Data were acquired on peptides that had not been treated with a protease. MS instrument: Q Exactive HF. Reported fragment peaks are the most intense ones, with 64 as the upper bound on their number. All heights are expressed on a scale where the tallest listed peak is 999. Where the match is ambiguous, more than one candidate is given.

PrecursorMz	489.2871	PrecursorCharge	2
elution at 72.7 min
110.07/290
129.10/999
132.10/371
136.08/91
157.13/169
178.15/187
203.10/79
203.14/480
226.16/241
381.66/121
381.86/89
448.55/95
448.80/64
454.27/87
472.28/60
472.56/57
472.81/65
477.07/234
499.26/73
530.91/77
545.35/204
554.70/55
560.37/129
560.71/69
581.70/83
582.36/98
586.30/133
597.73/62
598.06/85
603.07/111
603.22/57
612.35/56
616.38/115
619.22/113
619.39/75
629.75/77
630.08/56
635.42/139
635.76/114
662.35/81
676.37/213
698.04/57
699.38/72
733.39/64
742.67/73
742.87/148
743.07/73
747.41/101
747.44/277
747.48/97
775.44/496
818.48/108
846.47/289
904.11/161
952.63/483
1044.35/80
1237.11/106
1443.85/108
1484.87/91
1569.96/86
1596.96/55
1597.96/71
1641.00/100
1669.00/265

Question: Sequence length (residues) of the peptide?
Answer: Number of residues: 9.

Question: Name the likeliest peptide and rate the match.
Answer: TEKIFGVAI
Posterior probability: 99%

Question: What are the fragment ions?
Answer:
132.10,y1
203.14,y2
619.39,y6
747.48,y7
472.28,b4
676.37,b6
775.44,b7
846.47,b8
454.27,b4-18
203.10,a2
747.44,a7
818.48,a8

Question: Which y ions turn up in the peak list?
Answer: y1, y2, y6 and y7.

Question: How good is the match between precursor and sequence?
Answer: Calculated m/z 489.2869 implies an error of +0.3 ppm.

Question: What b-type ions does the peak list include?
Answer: b4, b6, b7 and b8.